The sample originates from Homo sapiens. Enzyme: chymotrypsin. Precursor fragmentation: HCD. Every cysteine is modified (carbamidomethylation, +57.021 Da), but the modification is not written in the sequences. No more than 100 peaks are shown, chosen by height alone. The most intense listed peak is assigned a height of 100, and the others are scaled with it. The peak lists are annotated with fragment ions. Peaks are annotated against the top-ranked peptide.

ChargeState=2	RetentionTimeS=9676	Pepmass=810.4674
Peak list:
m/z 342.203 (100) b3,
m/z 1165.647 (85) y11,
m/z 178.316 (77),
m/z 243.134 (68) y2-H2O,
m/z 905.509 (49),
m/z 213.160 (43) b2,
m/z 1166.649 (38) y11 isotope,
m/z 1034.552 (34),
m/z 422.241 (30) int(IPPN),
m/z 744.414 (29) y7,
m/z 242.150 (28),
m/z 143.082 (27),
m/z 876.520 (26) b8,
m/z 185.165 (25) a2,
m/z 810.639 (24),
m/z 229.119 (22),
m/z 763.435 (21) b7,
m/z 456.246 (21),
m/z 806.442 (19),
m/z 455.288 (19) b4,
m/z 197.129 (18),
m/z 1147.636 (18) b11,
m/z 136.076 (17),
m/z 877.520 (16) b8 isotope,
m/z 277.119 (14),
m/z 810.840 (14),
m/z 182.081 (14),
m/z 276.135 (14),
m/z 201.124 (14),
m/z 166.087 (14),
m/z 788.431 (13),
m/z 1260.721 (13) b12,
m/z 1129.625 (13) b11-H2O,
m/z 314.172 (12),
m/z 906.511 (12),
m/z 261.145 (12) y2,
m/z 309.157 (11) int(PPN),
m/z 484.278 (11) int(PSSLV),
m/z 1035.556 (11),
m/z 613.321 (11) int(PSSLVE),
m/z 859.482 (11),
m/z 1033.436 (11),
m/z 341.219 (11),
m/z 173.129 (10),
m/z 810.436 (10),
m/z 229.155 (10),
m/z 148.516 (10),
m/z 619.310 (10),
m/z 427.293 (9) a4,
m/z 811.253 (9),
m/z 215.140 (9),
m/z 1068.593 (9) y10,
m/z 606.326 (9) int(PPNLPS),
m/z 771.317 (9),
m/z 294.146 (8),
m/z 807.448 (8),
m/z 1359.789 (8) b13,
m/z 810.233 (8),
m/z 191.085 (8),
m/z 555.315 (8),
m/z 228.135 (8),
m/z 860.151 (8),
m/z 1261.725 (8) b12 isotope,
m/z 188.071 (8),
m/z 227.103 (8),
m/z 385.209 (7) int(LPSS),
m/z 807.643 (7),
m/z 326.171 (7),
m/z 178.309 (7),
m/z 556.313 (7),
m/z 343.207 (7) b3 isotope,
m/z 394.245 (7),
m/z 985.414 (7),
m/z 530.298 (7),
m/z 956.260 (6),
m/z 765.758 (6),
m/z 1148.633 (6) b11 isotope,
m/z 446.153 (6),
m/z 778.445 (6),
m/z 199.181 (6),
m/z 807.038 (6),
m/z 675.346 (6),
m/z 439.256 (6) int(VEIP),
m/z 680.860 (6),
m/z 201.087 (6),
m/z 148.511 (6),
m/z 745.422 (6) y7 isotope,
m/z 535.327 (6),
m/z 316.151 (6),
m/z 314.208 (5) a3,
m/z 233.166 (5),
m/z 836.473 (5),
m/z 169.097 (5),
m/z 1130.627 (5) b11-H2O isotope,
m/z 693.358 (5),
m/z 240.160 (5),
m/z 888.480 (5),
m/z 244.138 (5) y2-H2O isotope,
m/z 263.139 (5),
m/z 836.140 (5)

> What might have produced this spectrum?
LVEIPPNLPSSLVEL [0.99]

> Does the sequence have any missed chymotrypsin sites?
Uncut after L1 and L12; total 2.

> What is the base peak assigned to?
mz=342.203; ion=b3; description=the first 3 residues (LVE), charge 1+

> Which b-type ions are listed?
b2, b3, b4, b7, b8, b11, b12 and b13.